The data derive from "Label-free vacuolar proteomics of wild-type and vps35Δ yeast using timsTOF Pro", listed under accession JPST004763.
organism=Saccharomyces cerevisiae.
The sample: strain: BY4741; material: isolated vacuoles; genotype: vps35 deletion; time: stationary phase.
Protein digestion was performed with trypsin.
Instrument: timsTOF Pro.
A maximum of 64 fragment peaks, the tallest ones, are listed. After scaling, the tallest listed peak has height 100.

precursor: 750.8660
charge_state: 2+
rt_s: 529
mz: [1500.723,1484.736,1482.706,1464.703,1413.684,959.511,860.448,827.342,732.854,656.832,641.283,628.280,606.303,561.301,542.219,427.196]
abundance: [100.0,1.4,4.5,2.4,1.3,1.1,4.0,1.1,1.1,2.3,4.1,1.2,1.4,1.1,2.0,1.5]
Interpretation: STTHDVGEISNNVK, almost certain, 99%
Precursor error: -2.8 ppm; Cleavages seen: 9 of 13; Protein: Myosin tail region-interacting protein MTI1 (BBC1, P47068); Species: Saccharomyces cerevisiae; Stretches of unproven order: G7-E8, S10-N12, V13-K14
What each peak is: 427.196: b4+ | 542.219: b5+ | 561.301: y5+ | 606.303: y11++ | 628.280: b12++ | 641.283: b6+ | 656.832: y12++ | 827.342: b8+ | 860.448: y8+ | 959.511: y9+ | 1413.684: y13+ | 1500.723: precursor+